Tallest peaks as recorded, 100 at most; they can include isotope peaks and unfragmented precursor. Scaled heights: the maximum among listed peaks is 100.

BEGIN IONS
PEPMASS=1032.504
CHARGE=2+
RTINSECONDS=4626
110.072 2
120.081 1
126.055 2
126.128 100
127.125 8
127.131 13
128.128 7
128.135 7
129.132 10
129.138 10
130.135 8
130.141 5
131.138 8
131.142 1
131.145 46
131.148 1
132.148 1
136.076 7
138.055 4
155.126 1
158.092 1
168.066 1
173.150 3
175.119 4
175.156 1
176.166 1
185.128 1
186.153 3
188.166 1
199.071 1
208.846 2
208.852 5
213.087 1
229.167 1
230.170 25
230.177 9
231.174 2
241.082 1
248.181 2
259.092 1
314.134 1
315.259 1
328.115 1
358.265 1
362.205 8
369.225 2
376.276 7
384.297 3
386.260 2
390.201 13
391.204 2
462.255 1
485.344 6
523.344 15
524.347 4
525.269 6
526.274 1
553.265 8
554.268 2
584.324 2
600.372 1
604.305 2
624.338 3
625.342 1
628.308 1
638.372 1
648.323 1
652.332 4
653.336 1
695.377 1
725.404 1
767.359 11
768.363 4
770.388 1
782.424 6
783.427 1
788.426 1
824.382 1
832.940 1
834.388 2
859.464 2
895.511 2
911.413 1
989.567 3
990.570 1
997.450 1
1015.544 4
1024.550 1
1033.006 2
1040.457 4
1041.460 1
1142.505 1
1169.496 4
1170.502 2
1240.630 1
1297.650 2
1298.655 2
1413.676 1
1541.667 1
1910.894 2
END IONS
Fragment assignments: 120.081 is Imm-F | 126.128 is tag reporter | 127.125 is tag reporter | 127.131 is tag reporter | 128.128 is tag reporter | 128.135 is tag reporter | 129.132 is tag reporter | 129.138 is tag reporter | 130.135 is tag reporter | 130.141 is tag reporter | 131.138 is tag reporter | 131.142 is tag reporter | 131.145 is tag reporter | 131.148 is tag reporter | 132.148 is tag reporter 13C | 136.076 is Imm-Y | 230.170 is whole tag | 231.174 is whole tag 13C | 241.082 is int. EE-H2O | 259.092 is int. EE | 358.265 is y1-H2O | 362.205 is a1 | 376.276 is y1 | 390.201 is b1 | 391.204 is b1 13C | 523.344 is y2 | 524.347 is y2 13C | 525.269 is a2 | 526.274 is a2 13C | 553.265 is b2 | 554.268 is b2 13C | 624.338 is a3 | 625.342 is a3 13C | 638.372 is y3 | 652.332 is b3 | 653.336 is b3 13C | 725.404 is y4 | 767.359 is b4 | 768.363 is b4 13C | 782.424 is y5 | 783.427 is y5 13C | 824.382 is b5 | 895.511 is y6 | 911.413 is b6 | 1024.550 is y7 | 1040.457 is b7 | 1041.460 is b7 13C | 1169.496 is b8 | 1170.502 is b8 13C | 1240.630 is y9 | 1297.650 is y10 | 1298.655 is y10 13C | 1541.667 is b12
First choice: [+229.1629]-C[+57.0215]YVDGSEEIGSDFK[+229.1629], 99%
PTMs: a TMT 6/10/11-plex tag on the N-terminus, carbamidomethylation on C1 and a TMT 6/10/11-plex tag on K14 | Molecular formula: C84[13C]8H140N18[15N]2O31S | Explained intensity: 81% | Bonds covered: 13 of 13 | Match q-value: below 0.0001 | Protein match: Coxsackievirus and adenovirus receptor (CXADR, P78310) | Position in protein: 146-159 | Organism: Homo sapiens

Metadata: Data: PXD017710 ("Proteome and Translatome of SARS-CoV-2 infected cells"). Material from Homo sapiens was analysed. Enzyme: trypsin. Fragmentation by HCD; spectra measured on Q Exactive HF.